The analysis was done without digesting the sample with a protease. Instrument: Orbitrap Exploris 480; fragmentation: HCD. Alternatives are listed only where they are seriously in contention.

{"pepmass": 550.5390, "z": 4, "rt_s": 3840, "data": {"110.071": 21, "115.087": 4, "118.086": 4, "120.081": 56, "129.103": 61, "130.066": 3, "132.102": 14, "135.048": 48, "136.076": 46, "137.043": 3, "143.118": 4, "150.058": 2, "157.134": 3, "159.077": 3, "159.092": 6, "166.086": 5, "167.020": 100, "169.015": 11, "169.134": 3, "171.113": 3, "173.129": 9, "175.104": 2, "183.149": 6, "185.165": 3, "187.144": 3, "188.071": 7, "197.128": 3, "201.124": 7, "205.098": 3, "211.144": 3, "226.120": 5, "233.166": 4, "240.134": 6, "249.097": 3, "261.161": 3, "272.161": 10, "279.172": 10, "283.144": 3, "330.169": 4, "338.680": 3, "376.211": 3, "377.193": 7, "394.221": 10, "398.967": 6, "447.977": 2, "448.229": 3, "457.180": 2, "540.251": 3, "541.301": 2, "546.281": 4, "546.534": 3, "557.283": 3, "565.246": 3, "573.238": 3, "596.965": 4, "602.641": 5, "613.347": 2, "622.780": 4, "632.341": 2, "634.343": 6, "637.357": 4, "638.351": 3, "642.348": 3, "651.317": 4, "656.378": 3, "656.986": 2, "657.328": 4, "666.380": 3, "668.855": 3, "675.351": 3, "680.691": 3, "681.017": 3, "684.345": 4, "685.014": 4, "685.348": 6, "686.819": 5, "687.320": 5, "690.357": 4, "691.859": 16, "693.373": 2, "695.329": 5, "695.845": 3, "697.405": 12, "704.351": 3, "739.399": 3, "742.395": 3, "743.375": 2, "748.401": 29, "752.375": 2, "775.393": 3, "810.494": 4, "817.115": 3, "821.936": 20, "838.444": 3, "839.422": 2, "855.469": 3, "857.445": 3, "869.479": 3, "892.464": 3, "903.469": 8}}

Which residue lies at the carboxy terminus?
Leucine or isoleucine [L/I].

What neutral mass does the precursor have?
2198.127 Da, obtained as 4 × (m/z − 1.00728).

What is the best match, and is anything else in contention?
1. KQHYFIDRDGEIFRYVL - 0.99

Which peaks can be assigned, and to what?
* 120.08 = b2-H2O(2+)
* 136.08 = imm(Y)
* 748.40 = y12(2+)
* 110.07 = imm(H)
* 821.94 = y13(2+)
* 691.86 = y11(2+)
* 132.10 = y1
* 697.41 = y5
* 394.22 = b3
* 903.47 = b14(2+)
* 377.19 = b3-NH3
* 634.34 = y10(2+)
* 240.13 = b2-NH3
* 687.32 = b5-NH3
* 695.33 = b11(2+)
* 686.82 = b11-NH3(2+)
* 602.64 = b14(3+)
* 810.49 = y6
* 546.28 = prec-NH3(4+)
* 540.25 = b4-NH3
* 546.53 = prec-NH3(4+) isotope
* 739.40 = y12-H2O(2+)
* 557.28 = b4
* 704.35 = b5
* 376.21 = b3-H2O

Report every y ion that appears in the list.
y1, y5, y6, y10, y11, y12 and y13.

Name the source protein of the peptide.
BTB/POZ domain-containing protein KCTD15 (KCTD15, Q96SI1, Homo sapiens), residues 98 to 114.

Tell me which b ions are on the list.
b3, b4, b5, b11 and b14.

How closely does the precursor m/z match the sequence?
Theory gives m/z 550.5391; the error is then -0.2 ppm.